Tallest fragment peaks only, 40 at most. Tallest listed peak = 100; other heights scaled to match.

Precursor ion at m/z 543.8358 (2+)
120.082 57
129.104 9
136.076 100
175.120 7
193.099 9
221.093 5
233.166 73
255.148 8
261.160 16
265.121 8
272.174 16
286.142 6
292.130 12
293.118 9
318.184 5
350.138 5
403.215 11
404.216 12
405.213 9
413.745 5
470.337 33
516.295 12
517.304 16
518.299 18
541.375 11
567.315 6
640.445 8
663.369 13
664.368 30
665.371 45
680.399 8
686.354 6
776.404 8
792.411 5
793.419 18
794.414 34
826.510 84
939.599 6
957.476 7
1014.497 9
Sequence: FIGEVAPLIK
Match confidence: confident
Modifications: none
Molecular formula: C53H87N11O13
Bond coverage: 6 of 9
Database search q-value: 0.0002
Measured neutral mass: 1085.657 Da
Order not shown by the fragments: P7-K10
Peak identities:
mz,ion
470.337,y4
541.375,y5
640.445,y6
826.510,y8
939.599,y9
261.160,b2
318.184,b3
129.104,y1-H2O
233.166,a2
286.142,int. GEV
120.082,Imm-F
Probable co-eluting peptide: AGYEFIMPR (2+), giving y1 175.120, y2 272.174, b3 292.130, y3 403.215, y5 663.369, y6 792.411

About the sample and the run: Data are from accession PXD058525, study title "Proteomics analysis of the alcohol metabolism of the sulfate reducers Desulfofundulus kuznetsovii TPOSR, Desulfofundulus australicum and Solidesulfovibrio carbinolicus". Experimental condition: material: cells; genotype: wild type; treatment: electron donor: ethanol; dose: 20 mM; medium: sulfate basal medium with cobalt and vitamin B12; time: mid-exponential phase. The protease here was trypsin. Spectra from Orbitrap Exploris 480, fragmentation method HCD.